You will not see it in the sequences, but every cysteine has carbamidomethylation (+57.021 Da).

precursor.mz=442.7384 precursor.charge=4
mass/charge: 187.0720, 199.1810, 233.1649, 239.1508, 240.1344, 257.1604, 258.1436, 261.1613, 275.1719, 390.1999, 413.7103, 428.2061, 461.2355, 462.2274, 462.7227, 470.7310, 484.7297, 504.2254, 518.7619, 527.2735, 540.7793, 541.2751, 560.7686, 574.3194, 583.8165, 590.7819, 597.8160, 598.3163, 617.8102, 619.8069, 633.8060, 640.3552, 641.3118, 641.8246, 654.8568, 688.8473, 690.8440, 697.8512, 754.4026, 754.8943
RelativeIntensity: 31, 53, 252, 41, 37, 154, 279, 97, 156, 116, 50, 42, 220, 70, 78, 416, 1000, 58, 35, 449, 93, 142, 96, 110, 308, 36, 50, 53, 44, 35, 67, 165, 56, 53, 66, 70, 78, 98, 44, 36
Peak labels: no assignments
Call: not identified

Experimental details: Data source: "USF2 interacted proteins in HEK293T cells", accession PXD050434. This sample is of Homo sapiens origin. The sample: strain: HEK293T; material: cells; genotype: overexpression of GFP-USF2; treatment: GFP-Trap pull-down (bait GFP-USF2); extract: GFP-Trap eluate. Digest: trypsin. These are HCD spectra acquired on Orbitrap Exploris 240.